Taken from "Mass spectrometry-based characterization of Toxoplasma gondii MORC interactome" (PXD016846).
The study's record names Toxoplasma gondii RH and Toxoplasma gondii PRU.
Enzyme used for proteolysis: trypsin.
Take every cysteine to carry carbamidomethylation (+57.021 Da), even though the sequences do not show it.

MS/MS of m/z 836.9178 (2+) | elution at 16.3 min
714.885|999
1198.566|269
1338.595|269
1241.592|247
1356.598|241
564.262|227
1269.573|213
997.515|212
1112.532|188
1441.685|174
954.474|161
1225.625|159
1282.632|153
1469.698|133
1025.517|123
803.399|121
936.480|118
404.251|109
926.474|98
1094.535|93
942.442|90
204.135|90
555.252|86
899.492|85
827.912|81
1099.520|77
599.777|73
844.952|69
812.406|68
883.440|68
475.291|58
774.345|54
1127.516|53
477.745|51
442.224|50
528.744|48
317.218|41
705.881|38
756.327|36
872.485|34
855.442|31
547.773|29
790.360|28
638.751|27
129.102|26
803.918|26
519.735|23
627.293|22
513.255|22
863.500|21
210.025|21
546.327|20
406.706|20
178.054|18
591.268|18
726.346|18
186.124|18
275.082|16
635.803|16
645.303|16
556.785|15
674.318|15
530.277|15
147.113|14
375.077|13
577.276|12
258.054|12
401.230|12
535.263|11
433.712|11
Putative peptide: EDPFREPANAAASLGK
Confidence: firm
Modifications: none; Molecular formula: C72H113N21O25; Mass error: -0.4 ppm; Bonds covered: 11 of 15; Observed mass: 1671.821 Da; Stretches of unproven order: E1-D2, P3-R5, P7-A8
Assigned peaks: 714.885: y14^2; 1198.566: b11; 1338.595: b13-H2O; 1241.592: a12; 1356.598: b13; 564.262: b10^2; 1269.573: b12; 1469.698: b14; 404.251: y4; 942.442: b8; 204.135: y2; 555.252: b10-H2O^2; 899.492: y10; 827.912: precursor-H2O^2; 1099.520: a10; 599.777: b11^2; 475.291: y5; 774.345: b6; 1127.516: b10; 528.744: b9^2; 317.218: y3; 705.881: y14-H2O^2; 756.327: b6-H2O; 129.102: y1-H2O; 519.735: b9-H2O^2; 627.293: b5-H2O; 546.327: y6; 591.268: b11-NH3^2; 726.346: b14-H2O^2; 186.124: y2-H2O; 645.303: b5; 530.277: int. PFRE; 147.113: y1; 401.230: int. PFR